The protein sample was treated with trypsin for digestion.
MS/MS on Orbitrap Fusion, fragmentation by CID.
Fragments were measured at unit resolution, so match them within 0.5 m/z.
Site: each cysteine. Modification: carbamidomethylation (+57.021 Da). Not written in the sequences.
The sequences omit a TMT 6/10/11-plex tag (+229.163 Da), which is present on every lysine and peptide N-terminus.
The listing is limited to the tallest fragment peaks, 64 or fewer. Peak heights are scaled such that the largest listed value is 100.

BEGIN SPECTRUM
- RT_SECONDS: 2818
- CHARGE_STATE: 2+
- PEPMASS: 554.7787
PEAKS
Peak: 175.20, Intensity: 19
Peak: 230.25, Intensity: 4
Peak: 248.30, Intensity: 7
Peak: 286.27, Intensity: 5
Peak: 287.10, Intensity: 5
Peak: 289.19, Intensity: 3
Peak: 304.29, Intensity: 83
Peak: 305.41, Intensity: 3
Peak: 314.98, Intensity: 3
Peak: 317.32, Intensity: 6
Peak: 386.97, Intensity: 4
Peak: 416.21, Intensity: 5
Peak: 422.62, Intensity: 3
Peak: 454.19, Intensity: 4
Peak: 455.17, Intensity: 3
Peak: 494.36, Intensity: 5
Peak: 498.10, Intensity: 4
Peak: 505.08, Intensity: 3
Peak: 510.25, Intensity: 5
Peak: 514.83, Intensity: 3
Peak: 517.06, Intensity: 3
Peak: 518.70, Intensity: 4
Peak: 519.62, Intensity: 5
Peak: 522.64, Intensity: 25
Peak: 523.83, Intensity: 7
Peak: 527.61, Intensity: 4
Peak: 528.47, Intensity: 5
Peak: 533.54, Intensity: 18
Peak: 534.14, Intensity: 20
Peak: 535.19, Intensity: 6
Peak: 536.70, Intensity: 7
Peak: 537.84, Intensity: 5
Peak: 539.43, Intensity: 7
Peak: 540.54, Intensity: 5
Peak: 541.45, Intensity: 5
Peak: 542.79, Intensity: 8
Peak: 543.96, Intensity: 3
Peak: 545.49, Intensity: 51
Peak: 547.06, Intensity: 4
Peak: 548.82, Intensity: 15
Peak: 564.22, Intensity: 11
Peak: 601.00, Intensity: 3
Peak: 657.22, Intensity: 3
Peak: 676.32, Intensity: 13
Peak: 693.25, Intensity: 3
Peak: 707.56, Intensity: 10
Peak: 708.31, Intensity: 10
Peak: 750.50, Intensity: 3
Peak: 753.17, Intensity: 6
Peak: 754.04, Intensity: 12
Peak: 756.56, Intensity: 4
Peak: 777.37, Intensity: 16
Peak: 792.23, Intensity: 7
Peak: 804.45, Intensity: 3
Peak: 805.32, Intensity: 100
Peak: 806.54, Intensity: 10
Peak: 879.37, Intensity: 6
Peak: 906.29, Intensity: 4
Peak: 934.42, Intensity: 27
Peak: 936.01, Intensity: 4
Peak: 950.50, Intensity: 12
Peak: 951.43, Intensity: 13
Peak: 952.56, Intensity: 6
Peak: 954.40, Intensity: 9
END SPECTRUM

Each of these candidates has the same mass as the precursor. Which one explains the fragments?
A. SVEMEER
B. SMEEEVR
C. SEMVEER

Option: A; peptide: SVEMEER.

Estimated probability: 0.99
Peak labels:
- 175.20: y1
- 287.10: y2-NH3
- 289.19: a1
- 304.29: y2
- 317.32: b1
- 564.22: y4
- 676.32: b4
- 693.25: y5
- 777.37: a5
- 792.23: y6
- 805.32: b5
- 934.42: b6